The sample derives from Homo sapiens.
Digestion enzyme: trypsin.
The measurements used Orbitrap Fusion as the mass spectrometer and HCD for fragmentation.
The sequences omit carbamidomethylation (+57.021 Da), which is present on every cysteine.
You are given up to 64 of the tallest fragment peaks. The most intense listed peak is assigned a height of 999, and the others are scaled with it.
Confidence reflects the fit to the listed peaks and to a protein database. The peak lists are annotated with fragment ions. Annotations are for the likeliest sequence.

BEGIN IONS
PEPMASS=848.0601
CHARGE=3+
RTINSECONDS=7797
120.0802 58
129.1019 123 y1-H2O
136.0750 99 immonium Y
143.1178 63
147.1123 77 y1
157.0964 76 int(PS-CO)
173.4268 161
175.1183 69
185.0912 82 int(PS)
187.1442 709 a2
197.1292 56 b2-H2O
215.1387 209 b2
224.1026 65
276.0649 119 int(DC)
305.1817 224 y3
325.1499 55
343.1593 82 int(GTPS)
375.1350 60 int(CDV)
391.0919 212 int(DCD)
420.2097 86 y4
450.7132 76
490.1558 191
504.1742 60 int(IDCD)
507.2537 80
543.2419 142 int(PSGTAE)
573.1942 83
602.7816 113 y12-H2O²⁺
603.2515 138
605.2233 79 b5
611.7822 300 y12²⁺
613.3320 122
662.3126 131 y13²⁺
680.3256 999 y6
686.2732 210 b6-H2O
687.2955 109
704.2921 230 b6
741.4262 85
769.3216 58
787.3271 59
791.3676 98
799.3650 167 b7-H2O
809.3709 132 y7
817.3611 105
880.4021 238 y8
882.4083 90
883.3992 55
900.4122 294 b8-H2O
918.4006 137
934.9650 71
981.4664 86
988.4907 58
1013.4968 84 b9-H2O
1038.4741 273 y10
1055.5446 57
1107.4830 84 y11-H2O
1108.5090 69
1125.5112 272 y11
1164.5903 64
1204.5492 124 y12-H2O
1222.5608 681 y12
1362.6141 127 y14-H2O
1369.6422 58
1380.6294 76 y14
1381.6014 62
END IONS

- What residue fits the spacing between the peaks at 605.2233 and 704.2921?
  Gap 99.0688: valine (V), residue mass 99.0684.

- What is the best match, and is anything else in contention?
  TIDCDVITLMGTPSGTAEPYDGTK (99%)

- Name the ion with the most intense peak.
  At m/z 680.3256: y6, corresponding to the last 6 residues (PYDGTK), charge 1+.

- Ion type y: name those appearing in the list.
  y1, y3, y4, y6, y7, y8, y10, y11, y12, y13 and y14.

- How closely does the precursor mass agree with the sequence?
  Expected m/z 848.0611; deviation -1.2 ppm.

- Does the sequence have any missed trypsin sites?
  Zero missed sites.